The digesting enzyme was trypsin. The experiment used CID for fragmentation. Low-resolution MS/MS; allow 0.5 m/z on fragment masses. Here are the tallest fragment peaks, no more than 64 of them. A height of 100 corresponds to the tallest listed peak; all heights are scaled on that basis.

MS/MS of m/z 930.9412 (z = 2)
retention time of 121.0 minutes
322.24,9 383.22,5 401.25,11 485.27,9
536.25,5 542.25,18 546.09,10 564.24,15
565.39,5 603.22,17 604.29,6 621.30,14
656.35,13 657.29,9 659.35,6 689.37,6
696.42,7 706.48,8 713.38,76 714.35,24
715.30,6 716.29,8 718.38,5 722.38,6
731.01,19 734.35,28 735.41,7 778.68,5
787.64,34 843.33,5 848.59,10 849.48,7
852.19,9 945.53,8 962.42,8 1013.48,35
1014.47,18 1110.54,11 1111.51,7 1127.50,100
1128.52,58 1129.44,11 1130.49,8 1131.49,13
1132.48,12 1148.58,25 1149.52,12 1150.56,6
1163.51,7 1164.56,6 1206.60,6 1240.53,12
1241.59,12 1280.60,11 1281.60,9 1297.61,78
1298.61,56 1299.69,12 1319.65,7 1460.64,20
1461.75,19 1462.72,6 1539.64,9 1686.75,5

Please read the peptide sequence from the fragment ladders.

The neutral mass is 1859.868 Da for the 2+ precursor at m/z 930.9412.

Reading from the C-terminal end, the y series starts at water plus a proton (19.018):
y2 322.24: +303.22 = possibly F + R, or M(+15.99) + R (order not shown)
y3 485.27: +163.03 = Y
y4 542.25: +56.98 = G
y5 656.35: +114.10 = N
y6 713.38: +57.03 = G
y8 1013.48: +300.10 = possibly H + Y, or N + W (order not shown)
y9 1127.50: +114.02 = N
y10 1240.53: +113.03 = L/I
y11 1297.61: +57.08 = G
y12 1460.64: +163.03 = Y
MH+ exceeds the last y ion by 400.24, corresponding to residues left unassigned

Beginning at a proton (1.007), read the b ions from the N-terminus:
b 401.25: +400.24 = residues left unassigned
b 564.24: +162.99 = Y
b 621.30: +57.06 = G
b 734.35: +113.05 = L/I
b 962.42: +228.07 = possibly D + L/I, or E + V, or M + P, or N + N (order not shown)
b 1148.58: +186.16 = W
b 1319.65: +171.07 = possibly G + N (order not shown)
b 1539.64: +219.99 = possibly G + Y (order not shown)
b 1686.75: +147.11 = F
From the last b ion up to MH+ less water: 156.11 = R

From b 962.42, y 1013.48 and the neutral mass: 114.02 = N

What the steps support is <gap 400.24>YGLNNWGNGYFR; they leave the rest open. I and L are not distinguished.

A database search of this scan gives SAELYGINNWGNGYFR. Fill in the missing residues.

SAEL accounts for the 400.24 gap (calc. 400.196).
The whole peptide comes to 1859.859 Da, against 1859.868 measured.

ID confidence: near certain, 99%
Fragment annotation: 322.24 y2 +FR, 485.27 y3 +Y, 542.25 y4 +G, 656.35 y5 +N, 713.38 y6 +G, 1013.48 y8 +NW, 1127.50 y9 +N, 1240.53 y10 +I, 1297.61 y11 +G, 1460.64 y12 +Y, 731.01 y12 2+, 787.64 y13 2+ +L, 852.19 y14 2+ +E, 401.25 b4, 564.24 b5 +Y, 621.30 b6 +G, 734.35 b7 +I, 962.42 b9 +NN, 1148.58 b10 +W, 1319.65 b12 +GN, 1539.64 b14 +GY, 1686.75 b15 +F, 696.42 y6-NH3, 1110.54 y9-NH3, 1280.60 y11-NH3, 383.22 b4-H2O, 603.22 b6-H2O, 716.29 b7-H2O, 945.53 b9-NH3, 1131.49 b10-NH3, 536.25 a5, 706.48 a7, 565.39 b5 M+1, 714.35 y6 M+1, 735.41 b7 M+1, 1014.47 y8 M+1, 1111.51 y9-NH3 M+1, 1128.52 y9 M+1, 1132.48 b10-NH3 M+1, 1149.52 b10 M+1, 1241.59 y10 M+1, 1281.60 y11-NH3 M+1, 1298.61 y11 M+1, 1461.75 y12 M+1